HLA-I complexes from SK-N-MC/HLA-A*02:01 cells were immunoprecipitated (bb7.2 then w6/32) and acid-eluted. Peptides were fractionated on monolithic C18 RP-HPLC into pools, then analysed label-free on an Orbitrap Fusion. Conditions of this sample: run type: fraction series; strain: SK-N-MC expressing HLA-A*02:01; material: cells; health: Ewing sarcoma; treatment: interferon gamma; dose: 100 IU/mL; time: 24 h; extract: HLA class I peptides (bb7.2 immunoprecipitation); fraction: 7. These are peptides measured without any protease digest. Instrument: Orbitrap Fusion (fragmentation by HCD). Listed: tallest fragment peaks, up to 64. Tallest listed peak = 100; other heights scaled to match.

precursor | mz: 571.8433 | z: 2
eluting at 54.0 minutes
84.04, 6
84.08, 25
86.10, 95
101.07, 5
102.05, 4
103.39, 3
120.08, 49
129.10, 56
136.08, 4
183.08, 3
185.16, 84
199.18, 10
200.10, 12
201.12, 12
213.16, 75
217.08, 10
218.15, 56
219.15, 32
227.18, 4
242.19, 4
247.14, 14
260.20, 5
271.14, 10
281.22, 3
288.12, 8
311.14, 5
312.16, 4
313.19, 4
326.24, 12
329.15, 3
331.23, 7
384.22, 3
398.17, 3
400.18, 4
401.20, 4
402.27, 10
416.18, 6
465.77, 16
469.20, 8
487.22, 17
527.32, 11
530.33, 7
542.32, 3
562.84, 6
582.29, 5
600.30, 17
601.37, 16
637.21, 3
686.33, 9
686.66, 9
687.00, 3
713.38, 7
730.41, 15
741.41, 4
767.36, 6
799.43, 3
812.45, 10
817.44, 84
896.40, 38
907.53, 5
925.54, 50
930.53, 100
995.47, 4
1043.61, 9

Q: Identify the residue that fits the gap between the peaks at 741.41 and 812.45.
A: The spacing comes out at 71.04. That corresponds to alanine (A), residue mass 71.04.

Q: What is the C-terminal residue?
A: A, that is, alanine.

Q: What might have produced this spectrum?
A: {"VLISEAQAIKA": "99%"}

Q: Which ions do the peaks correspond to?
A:
* 84.04 = E-H2O immonium
* 84.08 = K-NH3 immonium
* 86.10 = L/I immonium
* 101.07 = Q immonium
* 102.05 = E immonium
* 185.16 = a2+
* 199.18 = LI-CO internal
* 200.10 = AQ internal
* 201.12 = y2-NH3+
* 213.16 = b2+
* 217.08 = SE internal
* 218.15 = y2+
* 227.18 = LI internal
* 242.19 = IK internal
* 271.14 = AQA internal
* 288.12 = SEA internal
* 311.14 = EAQ-H2O internal
* 313.19 = QAI internal
* 326.24 = b3+
* 329.15 = EAQ internal
* 331.23 = y3+
* 384.22 = AQAI internal
* 400.18 = EAQA internal
* 401.20 = ISEA internal
* 402.27 = y4+
* 416.18 = SEAQ internal
* 465.77 = y9++
* 527.32 = b10++
* 530.33 = y5+
* 542.32 = b5+
* 562.84 = precursor-H2O++
* 601.37 = y6+
* 713.38 = y7-NH3+
* 730.41 = y7+
* 741.41 = b7+
* 799.43 = y8-H2O+
* 812.45 = b8+
* 817.44 = y8+
* 907.53 = b9-H2O+
* 925.54 = b9+
* 930.53 = y9+
* 1043.61 = y10+

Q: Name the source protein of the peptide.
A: Cytoplasmic dynein 1 heavy chain 1 (DYNC1H1, Q14204), residues 3453 to 3463.

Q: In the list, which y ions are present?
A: y2, y3, y4, y5, y6, y7, y8, y9 and y10.